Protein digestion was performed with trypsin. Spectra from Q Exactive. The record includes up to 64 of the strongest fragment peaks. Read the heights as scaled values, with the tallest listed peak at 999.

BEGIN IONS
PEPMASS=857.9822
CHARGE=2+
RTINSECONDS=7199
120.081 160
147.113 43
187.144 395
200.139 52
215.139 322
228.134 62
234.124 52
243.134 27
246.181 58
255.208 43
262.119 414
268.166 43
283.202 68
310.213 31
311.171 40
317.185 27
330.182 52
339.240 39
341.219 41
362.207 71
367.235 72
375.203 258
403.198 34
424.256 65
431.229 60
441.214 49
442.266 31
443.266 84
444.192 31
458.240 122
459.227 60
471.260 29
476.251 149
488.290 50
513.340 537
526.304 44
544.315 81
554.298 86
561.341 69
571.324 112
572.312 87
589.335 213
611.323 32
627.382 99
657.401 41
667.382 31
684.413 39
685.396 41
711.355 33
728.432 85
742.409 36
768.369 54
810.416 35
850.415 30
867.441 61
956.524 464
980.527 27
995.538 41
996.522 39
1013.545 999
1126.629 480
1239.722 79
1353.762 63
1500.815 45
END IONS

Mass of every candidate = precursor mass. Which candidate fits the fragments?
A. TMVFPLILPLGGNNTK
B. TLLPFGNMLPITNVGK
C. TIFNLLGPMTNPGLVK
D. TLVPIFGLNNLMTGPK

C. Matched b and y ions per candidate: 5 for A, 5 for B, 15 for C and 4 for D.

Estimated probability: 0.99
Peak labels: y1 at 147.11, y2 at 246.18, y5 at 513.34, y6 at 627.38, y7 at 728.43, y9 at 956.52, y10 at 1013.55, y11 at 1126.63, y12 at 1239.72, y13 at 1353.76, y14 at 1500.82, b2 at 215.14, b3 at 362.21, b4 at 476.25, b5 at 589.34, y10-H2O at 995.54, y10-NH3 at 996.52, b4-H2O at 458.24, b4-NH3 at 459.23, b5-H2O at 571.32, b5-NH3 at 572.31, b6-H2O at 684.41, b6-NH3 at 685.40, b7-NH3 at 742.41, a2 at 187.14, a5 at 561.34, NL-CO internal at 200.14, NL internal at 228.13, FN-CO internal at 234.12, FN internal at 262.12, LGP internal at 268.17, NLL internal at 341.22, PGLV internal at 367.24, IFN internal at 375.20, PMTN internal at 444.19, IFNL internal at 488.29, F immonium at 120.08